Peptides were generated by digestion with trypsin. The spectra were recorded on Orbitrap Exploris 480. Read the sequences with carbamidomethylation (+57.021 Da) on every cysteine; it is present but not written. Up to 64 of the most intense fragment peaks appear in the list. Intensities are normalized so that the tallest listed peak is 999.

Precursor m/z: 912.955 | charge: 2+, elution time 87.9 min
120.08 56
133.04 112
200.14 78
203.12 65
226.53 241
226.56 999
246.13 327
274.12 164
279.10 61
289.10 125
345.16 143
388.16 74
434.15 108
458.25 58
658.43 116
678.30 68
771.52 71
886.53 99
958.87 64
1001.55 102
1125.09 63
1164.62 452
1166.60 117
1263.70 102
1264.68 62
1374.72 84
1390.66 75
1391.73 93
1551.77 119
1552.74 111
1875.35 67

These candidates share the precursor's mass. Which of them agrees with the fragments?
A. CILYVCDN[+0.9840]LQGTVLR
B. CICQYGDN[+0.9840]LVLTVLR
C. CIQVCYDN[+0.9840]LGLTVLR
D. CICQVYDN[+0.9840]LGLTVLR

Option D, CICQVYDN[+0.9840]LGLTVLR. How many b and y ions does each candidate match? 2 for A, 5 for B, 7 for C and 10 for D.

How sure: almost certain
Interpreted peaks:
133.04  a1
246.13  a2
274.12  b2
289.10  internal CQ
388.16  internal CQV
434.15  b3
658.43  y6
771.52  y7
886.53  y8
1001.55  y9
1164.62  y10
1263.70  y11
1374.72  y12-17
1391.73  y12
1551.77  y13